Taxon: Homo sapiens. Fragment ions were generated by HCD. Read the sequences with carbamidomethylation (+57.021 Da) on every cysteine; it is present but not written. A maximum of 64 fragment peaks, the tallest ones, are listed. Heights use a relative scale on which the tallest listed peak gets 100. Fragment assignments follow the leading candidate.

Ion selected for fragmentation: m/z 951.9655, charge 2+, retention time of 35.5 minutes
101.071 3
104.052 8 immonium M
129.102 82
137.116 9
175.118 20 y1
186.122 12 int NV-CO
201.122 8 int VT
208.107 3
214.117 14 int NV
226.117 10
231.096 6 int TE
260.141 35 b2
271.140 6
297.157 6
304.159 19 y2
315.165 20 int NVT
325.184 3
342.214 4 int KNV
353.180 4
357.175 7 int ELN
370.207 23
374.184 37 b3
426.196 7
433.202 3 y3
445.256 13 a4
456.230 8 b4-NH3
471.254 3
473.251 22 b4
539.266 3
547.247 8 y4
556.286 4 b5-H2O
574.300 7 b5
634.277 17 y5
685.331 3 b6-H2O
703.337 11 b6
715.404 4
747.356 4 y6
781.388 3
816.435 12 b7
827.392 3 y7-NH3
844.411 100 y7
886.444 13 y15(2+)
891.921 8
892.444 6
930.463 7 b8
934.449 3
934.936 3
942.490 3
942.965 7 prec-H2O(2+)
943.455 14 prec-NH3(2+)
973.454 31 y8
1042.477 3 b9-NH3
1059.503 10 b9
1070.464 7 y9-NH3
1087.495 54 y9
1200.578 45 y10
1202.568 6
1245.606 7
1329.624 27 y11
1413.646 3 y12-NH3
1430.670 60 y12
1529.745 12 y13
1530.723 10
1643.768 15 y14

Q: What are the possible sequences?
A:
* MKNVTELNEPLSNEER | 0.99